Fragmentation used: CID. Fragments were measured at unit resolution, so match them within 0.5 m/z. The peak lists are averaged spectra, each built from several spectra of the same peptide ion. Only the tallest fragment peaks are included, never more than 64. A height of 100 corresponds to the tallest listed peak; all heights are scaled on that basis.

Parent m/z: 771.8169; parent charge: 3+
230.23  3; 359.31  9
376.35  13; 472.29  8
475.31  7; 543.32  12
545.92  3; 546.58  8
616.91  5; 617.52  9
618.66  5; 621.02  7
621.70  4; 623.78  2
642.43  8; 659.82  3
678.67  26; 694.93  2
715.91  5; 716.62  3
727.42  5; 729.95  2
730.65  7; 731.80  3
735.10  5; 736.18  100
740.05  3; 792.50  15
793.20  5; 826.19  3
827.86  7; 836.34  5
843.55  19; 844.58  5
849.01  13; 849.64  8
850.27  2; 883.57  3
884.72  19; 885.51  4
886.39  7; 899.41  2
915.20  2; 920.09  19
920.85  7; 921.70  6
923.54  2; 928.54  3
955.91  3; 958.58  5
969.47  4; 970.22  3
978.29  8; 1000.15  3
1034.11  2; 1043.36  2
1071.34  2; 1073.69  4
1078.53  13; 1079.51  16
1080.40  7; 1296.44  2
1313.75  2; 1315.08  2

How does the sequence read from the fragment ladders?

The precursor at m/z 771.8169 with charge 3+ has a neutral mass of 2312.429 Da.

y-ion ladder, read starting at the C-terminus, from H2O plus a proton (19.018):
y1 376.35: +357.33 = K(+229.16)
y2 475.31: +98.96 = V
y3 546.58: +71.27 = A
y4 617.52: +70.94 = A
y5 730.65: +113.13 = L/I
y6 843.55: +112.90 = L/I
y7 958.58: +115.03 = D
y8 1073.69: +115.11 = D
Difference between MH+ and the last y ion: 1239.75 = a stretch that the mass alone does not identify

b series, read from the N-terminus, beginning at a proton (1.007):
b2 472.29: +471.28 = a gap (could be E + L/I, or N + Q, after taking off the terminal +229.16, in either order)
b3 543.32: +71.03 = A
b4 642.43: +99.11 = V
b6 883.57: +241.14 = a gap (could be L/I + Q, in either order)

The complement of y 1073.69 lies 357.18 from b 883.57: K(+229.16)

That gives [471.28]AV[241.14]K(tmt)DDLLAAVK(tmt); these steps do not settle the rest. Mass does not tell L from I, so L stands for either.

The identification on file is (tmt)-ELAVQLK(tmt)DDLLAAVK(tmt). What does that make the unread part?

(tmt)-EL accounts for the 471.28 gap (calc. 471.290).
QL accounts for the 241.14 gap (calc. 241.143).
Total: 2312.429 Da calculated, 2312.429 Da from the precursor.

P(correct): 99%
Explained peaks:
| m/z | ion |
|---|---|
| 359.31 | b(1) or y(1)-NH3 |
| 376.35 | y(1) |
| 472.29 | b(2) |
| 475.31 | y(2) |
| 543.32 | b(3) |
| 546.58 | y(3) |
| 617.52 | y(4) |
| 618.66 | y(4) isotope |
| 621.02 | b(7)^2 |
| 642.43 | b(4) |
| 678.67 | b(8)^2 |
| 715.91 | y(9)^2 |
| 730.65 | y(5) |
| 731.80 | y(5) isotope |
| 736.18 | b(9)^2 |
| 792.50 | b(10)^2 |
| 843.55 | y(6) |
| 844.58 | y(6) isotope |
| 849.01 | b(11)^2 |
| 883.57 | b(6) |
| 884.72 | b(12)^2 |
| 886.39 | y(12)^2 |
| 920.09 | b(13)^2 |
| 958.58 | y(7) |
| 978.29 | y(14)^2 |
| 1073.69 | y(8) |